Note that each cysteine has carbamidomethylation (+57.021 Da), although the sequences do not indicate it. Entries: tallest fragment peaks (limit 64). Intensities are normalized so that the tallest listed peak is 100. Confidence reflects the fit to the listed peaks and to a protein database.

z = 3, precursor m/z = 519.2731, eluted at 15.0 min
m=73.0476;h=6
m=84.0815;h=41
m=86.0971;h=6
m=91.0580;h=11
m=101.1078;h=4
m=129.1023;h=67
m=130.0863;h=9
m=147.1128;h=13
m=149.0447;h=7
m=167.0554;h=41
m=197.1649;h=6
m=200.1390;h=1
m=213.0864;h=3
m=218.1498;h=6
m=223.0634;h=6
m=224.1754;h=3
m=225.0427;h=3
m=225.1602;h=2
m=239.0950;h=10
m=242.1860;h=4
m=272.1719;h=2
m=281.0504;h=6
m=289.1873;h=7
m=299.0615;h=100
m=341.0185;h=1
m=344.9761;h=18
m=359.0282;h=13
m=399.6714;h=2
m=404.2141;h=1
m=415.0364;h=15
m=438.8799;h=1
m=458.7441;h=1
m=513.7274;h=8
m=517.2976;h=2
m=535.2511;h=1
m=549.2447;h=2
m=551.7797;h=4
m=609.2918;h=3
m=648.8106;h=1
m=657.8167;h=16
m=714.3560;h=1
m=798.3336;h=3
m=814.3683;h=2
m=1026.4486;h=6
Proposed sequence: KLPDADRQDLDAAK
Certainty: confident
Other contenders: none
Modifications: none; Precursor error: -1.7 ppm; Share of listed intensity explained: 42%; Bonds covered: 10 of 13; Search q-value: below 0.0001; Source protein: Spx/MgsR-related protein (CCNA_01714, A0A0H3CA40); Residues: 65-78; Observed mass: 1554.797 Da
Fragment matches:
immonium K-NH3 84.0815
immonium L/I 86.0971
a1 101.1078
y1-H2O 129.1023
y1-NH3 130.0863
y1 147.1128
y2-H2O 200.1390
y2 218.1498
b2-H2O 224.1754
b2-NH3 225.1602
b2 242.1860
y3 289.1873
y4 404.2141
y12³⁺ 438.8799
y8²⁺ 458.7441
y5 517.2976
y10²⁺ 551.7797
y11²⁺ 609.2918
y12-H2O²⁺ 648.8106
y12²⁺ 657.8167
y13²⁺ 714.3560

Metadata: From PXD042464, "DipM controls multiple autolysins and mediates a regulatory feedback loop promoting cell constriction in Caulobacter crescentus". In terms of species, the sample is from Caulobacter vibrioides. Sample details: strain: NA1000 derivative; material: cells; extract: anti-FLAG co-immunoprecipitation after formaldehyde crosslinking. Peptides were generated by digestion with trypsin. Run on Q Exactive Plus, fragmented with HCD.